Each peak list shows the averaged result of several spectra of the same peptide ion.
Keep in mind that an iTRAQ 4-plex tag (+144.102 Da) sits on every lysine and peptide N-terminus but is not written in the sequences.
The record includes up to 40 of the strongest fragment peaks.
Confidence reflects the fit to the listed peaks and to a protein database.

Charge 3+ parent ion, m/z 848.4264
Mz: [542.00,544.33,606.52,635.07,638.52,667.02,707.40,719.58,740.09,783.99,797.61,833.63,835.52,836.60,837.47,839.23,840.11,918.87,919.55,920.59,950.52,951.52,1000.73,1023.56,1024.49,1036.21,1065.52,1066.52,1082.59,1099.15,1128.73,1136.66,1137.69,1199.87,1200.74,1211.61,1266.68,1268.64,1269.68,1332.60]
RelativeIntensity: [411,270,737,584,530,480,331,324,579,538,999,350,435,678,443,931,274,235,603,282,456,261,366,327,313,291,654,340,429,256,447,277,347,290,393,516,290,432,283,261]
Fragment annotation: y5+ (544.33), y6+ (707.40), y7+ (835.52), y8+ (950.52), y9+ (1065.52), y11++ (638.52), y12+ (1332.60), y12++ (667.02), b6+ (919.55), b7+ (1082.59), b7++ (542.00), b8+ (1211.61), b8++ (606.52), b9+ (1268.64), b9++ (635.07), b11++ (740.09), b12++ (797.61), b14++ (918.87), b15++ (1000.73), b16++ (1036.21), b18++ (1128.73), b6+ iso1 (920.59), y8+ iso1 (951.52), y9+ iso1 (1066.52), b9+ iso1 (1269.68)
Proposed sequence: YRVENLYEGPLDDQYANAIR (confident)
Modified residues: only the fixed ones; Intensity explained: 65%; Protein: Elongation factor 2 (LOS1, Q9ASR1); Location: 349-368; Protein's organism: Arabidopsis thaliana

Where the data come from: Biological source: Arabidopsis thaliana. Fragmentation was done with CID. Expect fragment mass errors of up to 0.5 m/z.